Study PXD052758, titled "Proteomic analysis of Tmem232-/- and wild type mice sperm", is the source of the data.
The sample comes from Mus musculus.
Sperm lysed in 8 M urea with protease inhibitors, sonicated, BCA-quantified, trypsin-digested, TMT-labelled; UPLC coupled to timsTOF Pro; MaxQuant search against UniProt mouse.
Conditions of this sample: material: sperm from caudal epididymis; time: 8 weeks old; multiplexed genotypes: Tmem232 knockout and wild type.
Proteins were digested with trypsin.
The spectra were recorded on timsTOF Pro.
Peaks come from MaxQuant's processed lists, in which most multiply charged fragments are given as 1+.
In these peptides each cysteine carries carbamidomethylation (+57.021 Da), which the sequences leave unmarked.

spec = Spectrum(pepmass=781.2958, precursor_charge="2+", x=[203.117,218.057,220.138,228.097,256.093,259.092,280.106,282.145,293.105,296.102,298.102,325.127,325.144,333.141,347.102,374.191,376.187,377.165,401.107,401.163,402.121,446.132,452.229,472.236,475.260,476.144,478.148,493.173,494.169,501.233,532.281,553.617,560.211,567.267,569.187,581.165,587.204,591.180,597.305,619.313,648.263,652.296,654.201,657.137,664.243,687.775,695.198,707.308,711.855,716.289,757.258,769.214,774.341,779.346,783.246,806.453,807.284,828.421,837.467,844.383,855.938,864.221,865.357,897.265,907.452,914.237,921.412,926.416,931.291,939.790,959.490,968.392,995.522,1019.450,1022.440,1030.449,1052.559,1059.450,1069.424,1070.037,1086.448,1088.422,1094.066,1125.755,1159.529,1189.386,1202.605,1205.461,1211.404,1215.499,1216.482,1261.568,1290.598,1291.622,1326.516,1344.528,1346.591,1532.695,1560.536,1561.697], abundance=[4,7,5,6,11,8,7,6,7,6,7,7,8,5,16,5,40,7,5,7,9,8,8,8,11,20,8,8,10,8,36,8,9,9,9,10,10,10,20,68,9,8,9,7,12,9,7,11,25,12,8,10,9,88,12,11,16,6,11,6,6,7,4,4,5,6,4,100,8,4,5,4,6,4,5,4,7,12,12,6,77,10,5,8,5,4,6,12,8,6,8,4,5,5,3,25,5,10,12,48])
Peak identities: {"y3": 376.187, "y4": 475.260, "y5": 532.281, "y6": 619.313, "y7": 779.346, "y8": 926.416, "y9": 1086.448, "y10": 1215.499, "y11": 1344.528, "b2": 218.057, "b3": 347.102, "b4": 476.144, "b6": 783.246, "y9-NH3": 1069.424, "y11-H2O": 1326.516, "y11-NH3++": 664.243, "internal EE": 259.092}
Rank 1: GCEECFCSGVSNR (0.99)
Modified residues: only the fixed ones
Chemical formula: C59H92N20O24S3
Calculated monoisotopic mass: 1560.5755 Da
Precursor mass error: +1.0 ppm
Explained intensity: 44%
Bond coverage: 9 of 12
Source protein: Laminin subunit alpha-2 (Lama2, Q60675)
Residues: 510-522
Taxon: Mus musculus
Residues the ladder does not order: G1-C2, S11-R13